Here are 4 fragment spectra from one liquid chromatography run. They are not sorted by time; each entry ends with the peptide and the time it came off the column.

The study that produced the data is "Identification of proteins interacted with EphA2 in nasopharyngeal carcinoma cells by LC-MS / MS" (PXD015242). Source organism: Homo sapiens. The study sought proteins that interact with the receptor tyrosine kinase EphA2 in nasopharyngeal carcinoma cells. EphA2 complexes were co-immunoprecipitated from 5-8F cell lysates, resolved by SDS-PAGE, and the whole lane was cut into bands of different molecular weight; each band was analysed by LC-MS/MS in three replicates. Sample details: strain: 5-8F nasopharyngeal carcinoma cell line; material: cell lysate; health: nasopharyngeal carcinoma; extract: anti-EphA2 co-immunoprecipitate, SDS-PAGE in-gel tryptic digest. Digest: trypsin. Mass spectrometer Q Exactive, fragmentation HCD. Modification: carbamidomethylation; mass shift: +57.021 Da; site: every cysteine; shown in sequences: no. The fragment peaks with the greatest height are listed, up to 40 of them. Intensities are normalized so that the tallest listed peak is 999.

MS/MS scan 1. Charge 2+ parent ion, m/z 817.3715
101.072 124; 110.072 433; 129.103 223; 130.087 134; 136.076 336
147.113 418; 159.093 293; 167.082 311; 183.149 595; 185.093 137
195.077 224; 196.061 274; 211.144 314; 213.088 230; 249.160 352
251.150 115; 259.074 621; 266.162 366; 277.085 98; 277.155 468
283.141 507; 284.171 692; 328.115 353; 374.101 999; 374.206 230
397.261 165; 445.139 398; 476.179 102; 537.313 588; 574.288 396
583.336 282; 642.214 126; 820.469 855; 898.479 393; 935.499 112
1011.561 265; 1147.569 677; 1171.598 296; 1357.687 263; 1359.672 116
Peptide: EM[+15.9949]DACLSDIWLHK [0.99]
Peaks accounted for: 110.072 -> immonium H | 129.103 -> y(1)-H2O | 130.087 -> y(1)-NH3 | 147.113 -> y(1) | 159.093 -> immonium W | 213.088 -> b(2)-CH4SO | 259.074 -> b(2)-H2O | 266.162 -> y(2)-H2O | 277.085 -> b(2) | 284.171 -> y(2) | 328.115 -> b(3)-CH4SO | 374.101 -> b(3)-H2O | 445.139 -> b(4)-H2O | 476.179 -> internal CLSD | 583.336 -> y(4) | 898.479 -> y(7) | 1011.561 -> y(8) | 1171.598 -> y(9)
Elution time: 33.0 minutes

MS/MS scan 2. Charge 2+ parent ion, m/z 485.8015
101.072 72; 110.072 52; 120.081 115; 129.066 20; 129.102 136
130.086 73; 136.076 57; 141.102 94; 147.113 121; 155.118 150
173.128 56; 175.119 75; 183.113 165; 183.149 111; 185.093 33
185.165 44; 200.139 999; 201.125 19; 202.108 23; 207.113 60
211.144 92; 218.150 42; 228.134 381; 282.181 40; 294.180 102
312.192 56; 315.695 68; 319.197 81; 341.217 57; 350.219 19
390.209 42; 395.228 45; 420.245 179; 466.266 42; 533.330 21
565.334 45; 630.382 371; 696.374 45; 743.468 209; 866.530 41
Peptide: NILPITTAK [0.99]
Peaks accounted for: 129.102 -> y(1)-H2O | 130.086 -> y(1)-NH3 | 147.113 -> y(1) | 183.149 -> internal LP-CO | 200.139 -> a(2) | 201.125 -> y(2)-NH3 | 211.144 -> internal LP | 218.150 -> y(2) | 228.134 -> b(2) | 294.180 -> internal PIT-H2O | 312.192 -> internal PIT | 315.695 -> y(6)^2 | 319.197 -> y(3) | 341.217 -> b(3) | 420.245 -> y(4) | 533.330 -> y(5) | 630.382 -> y(6) | 743.468 -> y(7)
Elution time: 24.4 minutes

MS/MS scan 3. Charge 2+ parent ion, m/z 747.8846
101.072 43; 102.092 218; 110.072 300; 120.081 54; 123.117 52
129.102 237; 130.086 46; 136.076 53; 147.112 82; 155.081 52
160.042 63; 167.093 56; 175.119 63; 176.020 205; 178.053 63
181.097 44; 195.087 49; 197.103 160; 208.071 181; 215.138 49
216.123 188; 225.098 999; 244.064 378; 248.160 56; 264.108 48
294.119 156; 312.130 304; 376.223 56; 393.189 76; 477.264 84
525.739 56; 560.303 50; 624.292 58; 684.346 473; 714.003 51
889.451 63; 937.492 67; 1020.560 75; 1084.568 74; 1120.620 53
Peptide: SHSVFTLVM[+15.9949]TQTK [0.99]
Peaks accounted for: 101.072 -> immonium Q | 110.072 -> immonium H | 120.081 -> immonium F | 129.102 -> y(1)-H2O | 130.086 -> y(1)-NH3 | 147.112 -> y(1) | 197.103 -> a(2) | 215.138 -> internal TL | 225.098 -> b(2) | 248.160 -> y(2) | 294.119 -> b(3)-H2O | 312.130 -> b(3) | 376.223 -> y(3) | 393.189 -> b(4)-H2O | 477.264 -> y(4) | 560.303 -> y(5)-CH4SO | 937.492 -> y(8) | 1084.568 -> y(9)
Elution time: 24.7 minutes

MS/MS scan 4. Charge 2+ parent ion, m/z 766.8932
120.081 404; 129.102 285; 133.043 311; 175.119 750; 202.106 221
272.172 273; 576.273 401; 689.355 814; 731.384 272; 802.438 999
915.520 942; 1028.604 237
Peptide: CTDQLLLLGQTDR [0.99]
Peaks accounted for: 133.043 -> a(1) | 175.119 -> y(1) | 576.273 -> y(5) | 689.355 -> y(6) | 802.438 -> y(7) | 915.520 -> y(8) | 1028.604 -> y(9)
Elution time: 33.9 minutes